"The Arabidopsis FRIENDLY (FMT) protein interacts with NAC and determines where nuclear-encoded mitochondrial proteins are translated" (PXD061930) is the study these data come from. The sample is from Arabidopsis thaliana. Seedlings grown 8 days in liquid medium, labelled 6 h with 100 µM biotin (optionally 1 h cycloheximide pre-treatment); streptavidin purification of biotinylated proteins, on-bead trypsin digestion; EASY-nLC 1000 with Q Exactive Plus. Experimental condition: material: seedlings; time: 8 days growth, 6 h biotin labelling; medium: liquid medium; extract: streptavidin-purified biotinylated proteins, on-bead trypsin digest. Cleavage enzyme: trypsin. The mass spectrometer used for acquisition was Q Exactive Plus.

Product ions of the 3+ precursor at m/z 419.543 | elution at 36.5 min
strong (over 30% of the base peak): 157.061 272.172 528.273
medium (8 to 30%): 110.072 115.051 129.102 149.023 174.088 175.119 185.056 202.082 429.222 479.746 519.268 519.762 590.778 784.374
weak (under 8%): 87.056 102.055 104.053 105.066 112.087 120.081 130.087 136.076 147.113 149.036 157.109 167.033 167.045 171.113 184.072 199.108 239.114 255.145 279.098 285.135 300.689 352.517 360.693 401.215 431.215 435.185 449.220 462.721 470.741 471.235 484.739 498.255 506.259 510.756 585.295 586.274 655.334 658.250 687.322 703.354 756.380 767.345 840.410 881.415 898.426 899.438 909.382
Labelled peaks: 87.056 is imm(N), 102.055 is imm(E), 110.072 is imm(H), 112.087 is imm(R-NH3), 136.076 is imm(Y), 157.109 is y1-H2O, 171.113 is internal-PT-CO, 174.088 is a2, 175.119 is y1, 184.072 is b2-H2O, 185.056 is b2-NH3, 199.108 is internal-PT, 202.082 is b2, 239.114 is internal-TH, 255.145 is y2-NH3, 272.172 is y2, 352.517 is y8(3+), 360.693 is y5(2+), 401.215 is y3, 429.222 is y6(2+), 470.741 is y7-H2O(2+), 471.235 is y7-NH3(2+), 479.746 is y7(2+), 519.268 is y8-H2O(2+), 519.762 is y8-NH3(2+), 528.273 is y8(2+), 585.295 is y9(2+), 586.274 is internal-HYRE, 655.334 is internal-PTHYR, 703.354 is y5-NH3, 784.374 is internal-PTHYRE, 840.410 is y6-NH3
Best match: SNPTHYREPR
Estimated probability: 99%
Explained intensity: 67% | Backbone bonds with an ion: 8 of 9 | Observed mass: 1255.607 Da